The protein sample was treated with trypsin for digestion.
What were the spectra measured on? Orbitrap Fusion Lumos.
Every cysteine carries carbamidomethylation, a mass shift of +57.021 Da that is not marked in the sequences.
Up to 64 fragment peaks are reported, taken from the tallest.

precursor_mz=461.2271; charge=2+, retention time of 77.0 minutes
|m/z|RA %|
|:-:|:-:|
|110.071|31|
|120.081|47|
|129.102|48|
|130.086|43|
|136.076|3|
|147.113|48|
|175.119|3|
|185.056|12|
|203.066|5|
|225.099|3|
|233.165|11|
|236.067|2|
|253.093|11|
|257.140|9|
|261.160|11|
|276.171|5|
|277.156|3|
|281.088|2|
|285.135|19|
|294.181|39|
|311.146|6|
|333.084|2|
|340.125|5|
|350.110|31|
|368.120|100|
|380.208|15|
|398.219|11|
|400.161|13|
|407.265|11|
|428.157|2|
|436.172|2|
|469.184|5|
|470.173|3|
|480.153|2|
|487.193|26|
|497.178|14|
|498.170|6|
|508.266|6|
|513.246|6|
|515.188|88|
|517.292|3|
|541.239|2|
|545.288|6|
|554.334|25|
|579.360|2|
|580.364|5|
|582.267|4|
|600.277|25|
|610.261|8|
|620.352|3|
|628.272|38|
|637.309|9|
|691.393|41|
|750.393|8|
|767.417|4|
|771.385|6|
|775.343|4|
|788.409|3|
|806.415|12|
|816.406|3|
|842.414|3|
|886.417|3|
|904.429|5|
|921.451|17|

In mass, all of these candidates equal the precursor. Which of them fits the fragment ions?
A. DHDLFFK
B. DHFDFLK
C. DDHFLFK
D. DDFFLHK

It is C, DDHFLFK. A count of matched b and y ions gives 8 for A, 7 for B, 10 for C and 4 for D.

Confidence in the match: confident, 99%
Annotated peaks: 147.11 y1 | 294.18 y2 | 407.27 y3 | 554.33 y4 | 691.39 y5 | 806.42 y6 | 368.12 b3 | 515.19 b4 | 628.27 b5 | 775.34 b6 | 129.10 y1-18 | 130.09 y1-17 | 276.17 y2-18 | 277.16 y2-17 | 788.41 y6-18 | 350.11 b3-18 | 497.18 b4-18 | 610.26 b5-18 | 203.07 a2 | 340.13 a3 | 487.19 a4 | 600.28 a5 | 921.45 precursor | 225.10 internal-DH-28 | 233.17 internal-FL-28 | 253.09 internal-DH | 257.14 internal-HF-28 | 261.16 internal-FL | 285.14 internal-HF | 398.22 internal-HFL | 400.16 internal-DHF | 513.25 internal-DHFL | 545.29 internal-HFLF | 110.07 Imm-H | 120.08 Imm-F